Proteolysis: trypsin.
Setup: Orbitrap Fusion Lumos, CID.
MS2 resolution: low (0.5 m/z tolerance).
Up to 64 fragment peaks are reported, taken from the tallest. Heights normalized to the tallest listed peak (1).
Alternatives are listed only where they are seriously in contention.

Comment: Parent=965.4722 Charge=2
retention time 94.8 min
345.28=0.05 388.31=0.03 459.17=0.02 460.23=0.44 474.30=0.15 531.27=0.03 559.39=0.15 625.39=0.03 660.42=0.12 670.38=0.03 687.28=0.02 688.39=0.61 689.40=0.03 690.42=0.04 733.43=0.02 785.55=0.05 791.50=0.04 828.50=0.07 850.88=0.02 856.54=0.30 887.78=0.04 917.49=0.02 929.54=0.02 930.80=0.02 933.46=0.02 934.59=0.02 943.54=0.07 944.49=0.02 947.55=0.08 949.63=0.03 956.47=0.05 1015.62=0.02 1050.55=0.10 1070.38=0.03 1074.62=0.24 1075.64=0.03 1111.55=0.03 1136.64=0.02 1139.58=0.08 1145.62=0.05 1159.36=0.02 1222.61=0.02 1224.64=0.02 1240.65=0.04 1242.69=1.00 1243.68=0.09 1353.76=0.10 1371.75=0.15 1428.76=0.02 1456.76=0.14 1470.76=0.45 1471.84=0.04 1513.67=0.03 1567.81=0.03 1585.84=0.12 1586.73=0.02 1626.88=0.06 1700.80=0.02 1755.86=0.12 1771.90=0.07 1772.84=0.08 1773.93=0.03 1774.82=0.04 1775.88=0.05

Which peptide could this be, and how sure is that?
[+229.1629]-DDVEPAPWTSEGIER, 99%

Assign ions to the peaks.
y4 = 474.30 | y6 = 690.42 | y7 = 791.50 | y9 = 1074.62 | y10 = 1145.62 | y11 = 1242.69 | y12 = 1371.75 | y13 = 1470.76 | y14 = 1585.84 | b1 = 345.28 | b2 = 460.23 | b3 = 559.39 | b4 = 688.39 | b5 = 785.55 | b6 = 856.54 | b8 = 1139.58 | b9 = 1240.65 | b11 = 1456.76 | b12 = 1513.67 | b13 = 1626.88 | b14 = 1755.86 | y11-H2O = 1224.64 | y12-H2O = 1353.76 | y14-H2O = 1567.81 | b4-H2O = 670.38 | b9-H2O = 1222.61 | a3 = 531.27 | a4 = 660.42 | a6 = 828.50 | a8 = 1111.55 | a11 = 1428.76 | prec-H2O++ = 956.47 | b4 iso1 = 689.40 | y9 iso1 = 1075.64 | y11 iso1 = 1243.68 | y13 iso1 = 1471.84 | y14 iso1 = 1586.73

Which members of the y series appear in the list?
y4, y6, y7, y9, y10, y11, y12, y13 and y14.